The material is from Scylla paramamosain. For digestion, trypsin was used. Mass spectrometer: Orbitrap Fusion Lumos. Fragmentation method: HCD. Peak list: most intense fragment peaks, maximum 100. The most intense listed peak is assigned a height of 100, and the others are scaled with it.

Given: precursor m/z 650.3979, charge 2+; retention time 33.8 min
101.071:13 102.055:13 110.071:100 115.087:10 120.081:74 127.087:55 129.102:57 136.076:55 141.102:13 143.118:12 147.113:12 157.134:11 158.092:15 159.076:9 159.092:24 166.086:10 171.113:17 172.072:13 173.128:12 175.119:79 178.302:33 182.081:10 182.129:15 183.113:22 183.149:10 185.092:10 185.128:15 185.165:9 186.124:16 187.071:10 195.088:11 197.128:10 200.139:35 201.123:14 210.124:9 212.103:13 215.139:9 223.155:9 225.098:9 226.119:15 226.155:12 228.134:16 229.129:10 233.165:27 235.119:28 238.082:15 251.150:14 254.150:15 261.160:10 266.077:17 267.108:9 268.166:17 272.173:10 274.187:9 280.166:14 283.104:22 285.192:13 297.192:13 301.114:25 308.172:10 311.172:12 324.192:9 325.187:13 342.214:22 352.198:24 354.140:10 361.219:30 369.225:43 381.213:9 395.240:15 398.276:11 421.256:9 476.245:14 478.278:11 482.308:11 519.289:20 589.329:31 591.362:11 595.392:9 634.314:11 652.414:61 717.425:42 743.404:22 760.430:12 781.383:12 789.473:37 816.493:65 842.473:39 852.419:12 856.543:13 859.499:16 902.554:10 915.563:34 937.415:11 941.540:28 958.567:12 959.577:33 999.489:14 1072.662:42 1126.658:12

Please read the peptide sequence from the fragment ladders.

For precursor m/z 650.3979 and charge 2+: neutral mass 1298.781 Da.

y ladder, read from the C-terminal end, beginning with water plus a proton (19.018):
y1 175.119: +156.101 = R
y2 272.173: +97.054 = P
y3 369.225: +97.052 = P
y4 482.308: +113.083 = L/I
y5 595.392: +113.084 = L/I
y6 652.414: +57.022 = G
y7 789.473: +137.059 = H
y8 902.554: +113.081 = L/I
y9 959.577: +57.023 = G
y10 1072.662: +113.085 = L/I
What remains between the final y ion and the whole peptide (MH+)? 227.13 = maybe A + R, or L/I + N, or Q + V; order not shown

Reading, N- to C-terminus: <227.13>LGLHGLLPPR (unresolved stretches are given as masses). Leu and Ile weigh the same, so both are written L.

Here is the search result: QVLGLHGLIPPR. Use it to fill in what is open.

- QV: calculated 227.127, observed 227.13
Total: 1298.782 Da calculated, 1298.781 Da from the precursor.

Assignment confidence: very high
Marked peaks: 175.119: y1, 272.173: y2, 369.225: y3, 482.308: y4, 595.392: y5, 652.414: y6, 789.473: y7, 395.240: y7 2+, 902.554: y8, 959.577: y9, 1072.662: y10, 228.134: b2, 158.092: y1-NH3, 352.198: y3-NH3, 210.124: b2-H2O, 324.192: b3-NH3, 381.213: b4-NH3, 101.071: a1, 200.139: a2, 308.172: int. GLH, 421.256: int. LGLH, 110.071: H immonium